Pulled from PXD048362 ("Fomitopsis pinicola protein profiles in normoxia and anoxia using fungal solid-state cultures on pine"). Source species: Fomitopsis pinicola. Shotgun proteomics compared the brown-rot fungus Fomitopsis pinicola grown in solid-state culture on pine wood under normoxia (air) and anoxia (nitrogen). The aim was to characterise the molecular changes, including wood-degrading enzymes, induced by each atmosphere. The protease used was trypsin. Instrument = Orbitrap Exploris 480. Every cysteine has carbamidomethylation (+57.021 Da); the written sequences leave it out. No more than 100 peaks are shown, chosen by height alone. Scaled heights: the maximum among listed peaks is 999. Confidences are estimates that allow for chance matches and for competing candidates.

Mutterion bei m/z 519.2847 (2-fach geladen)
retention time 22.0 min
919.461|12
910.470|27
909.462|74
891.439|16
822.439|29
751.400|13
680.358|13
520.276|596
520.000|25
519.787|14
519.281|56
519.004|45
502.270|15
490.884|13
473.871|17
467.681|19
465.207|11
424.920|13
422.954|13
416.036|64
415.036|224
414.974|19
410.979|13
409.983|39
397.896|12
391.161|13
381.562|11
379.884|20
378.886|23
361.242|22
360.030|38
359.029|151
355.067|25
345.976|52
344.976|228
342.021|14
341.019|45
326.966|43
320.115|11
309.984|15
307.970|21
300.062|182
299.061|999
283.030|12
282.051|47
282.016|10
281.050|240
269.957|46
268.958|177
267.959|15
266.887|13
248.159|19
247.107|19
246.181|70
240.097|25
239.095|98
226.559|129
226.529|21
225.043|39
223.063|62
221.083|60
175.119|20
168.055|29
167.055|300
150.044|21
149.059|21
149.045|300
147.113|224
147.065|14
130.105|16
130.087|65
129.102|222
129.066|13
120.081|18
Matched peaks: y1+ at 147.113; y1-H2O+ at 129.102; y9+ at 909.462; y1-NH3+ at 130.087; p++ at 519.281; y8+ at 822.439; y9+ isotope at 910.470; y3+ at 361.242; y2+ at 248.159; immonium F at 120.081; y1-H2O+ isotope at 130.105; p++ isotope at 519.787; y7+ at 751.400; y6+ at 680.358
Rank 1: KSAAGFDLTK - 0.90
Elemental formula: C46H76N12O15
Explained intensity: 14%
From protein: D-lactate dehydrogenase (cytochrome) (FOMPIDRAFT_134292, S8ESF5)